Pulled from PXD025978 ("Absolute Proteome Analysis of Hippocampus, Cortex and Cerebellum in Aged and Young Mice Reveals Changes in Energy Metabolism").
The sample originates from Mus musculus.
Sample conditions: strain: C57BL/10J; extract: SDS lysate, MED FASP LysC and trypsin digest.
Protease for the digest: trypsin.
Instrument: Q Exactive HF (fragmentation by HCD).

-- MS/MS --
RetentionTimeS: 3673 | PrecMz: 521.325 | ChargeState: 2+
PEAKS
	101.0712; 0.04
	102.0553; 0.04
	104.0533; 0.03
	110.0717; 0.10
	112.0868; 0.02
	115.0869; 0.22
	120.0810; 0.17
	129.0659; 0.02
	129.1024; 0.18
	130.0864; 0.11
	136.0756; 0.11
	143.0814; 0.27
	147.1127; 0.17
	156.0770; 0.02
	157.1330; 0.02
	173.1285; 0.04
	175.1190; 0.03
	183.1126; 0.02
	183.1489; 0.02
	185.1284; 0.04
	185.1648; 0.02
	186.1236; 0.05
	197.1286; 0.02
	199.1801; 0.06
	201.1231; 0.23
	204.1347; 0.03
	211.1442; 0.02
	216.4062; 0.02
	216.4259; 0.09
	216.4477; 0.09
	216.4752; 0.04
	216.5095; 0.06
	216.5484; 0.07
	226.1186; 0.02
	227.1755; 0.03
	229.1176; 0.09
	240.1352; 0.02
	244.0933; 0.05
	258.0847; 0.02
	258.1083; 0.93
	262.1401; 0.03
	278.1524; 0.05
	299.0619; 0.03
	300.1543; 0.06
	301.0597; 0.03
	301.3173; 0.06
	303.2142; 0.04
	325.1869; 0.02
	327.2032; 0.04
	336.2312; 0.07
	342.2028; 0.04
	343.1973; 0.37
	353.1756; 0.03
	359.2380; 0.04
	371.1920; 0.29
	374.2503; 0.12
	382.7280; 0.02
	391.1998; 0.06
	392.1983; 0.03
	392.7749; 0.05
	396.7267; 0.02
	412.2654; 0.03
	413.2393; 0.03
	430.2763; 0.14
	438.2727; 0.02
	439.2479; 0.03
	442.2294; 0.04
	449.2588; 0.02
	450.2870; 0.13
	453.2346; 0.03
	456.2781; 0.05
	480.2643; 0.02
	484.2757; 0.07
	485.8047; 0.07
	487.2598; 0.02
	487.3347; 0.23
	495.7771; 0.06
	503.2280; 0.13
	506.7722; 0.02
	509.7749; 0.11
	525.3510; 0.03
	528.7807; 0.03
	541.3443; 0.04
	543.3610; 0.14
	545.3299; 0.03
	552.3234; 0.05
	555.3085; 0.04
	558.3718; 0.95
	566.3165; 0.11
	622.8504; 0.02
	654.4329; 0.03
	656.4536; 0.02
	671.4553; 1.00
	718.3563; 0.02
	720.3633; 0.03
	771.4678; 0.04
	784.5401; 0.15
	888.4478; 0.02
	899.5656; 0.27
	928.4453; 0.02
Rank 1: AADIIALARK - firm
Chemical formula: C46H84N14O13; Theoretical neutral mass: 1040.6342 Da; Bond coverage: 9 of 9; Measured neutral mass: 1040.635 Da; Specificity: one end was not made by the enzyme
Explained peaks: 147.1127 (y1); 303.2142 (y2); 374.2503 (y3); 487.3347 (y4); 558.3718 (y5); 671.4553 (y6); 336.2312 (y6²⁺); 784.5401 (y7); 392.7749 (y7²⁺); 899.5656 (y8); 450.2870 (y8²⁺); 485.8047 (y9²⁺); 143.0814 (b2); 258.1083 (b3); 371.1920 (b4); 484.2757 (b5); 555.3085 (b6); 129.1024 (y1-H2O); 130.0864 (y1-NH3); 541.3443 (y5-NH3); 654.4329 (y6-NH3); 115.0869 (a2); 343.1973 (a4); 456.2781 (a5); 157.1330 (internal IA-CO); 185.1284 (internal IA); 199.1801 (internal II-CO); 201.1231 (internal DI-CO); 227.1755 (internal II); 229.1176 (internal DI); 300.1543 (internal ADI); 342.2028 (internal DII); 412.2654 (internal ALAR); 413.2393 (internal ADII); 112.0868 (imm R-NH3)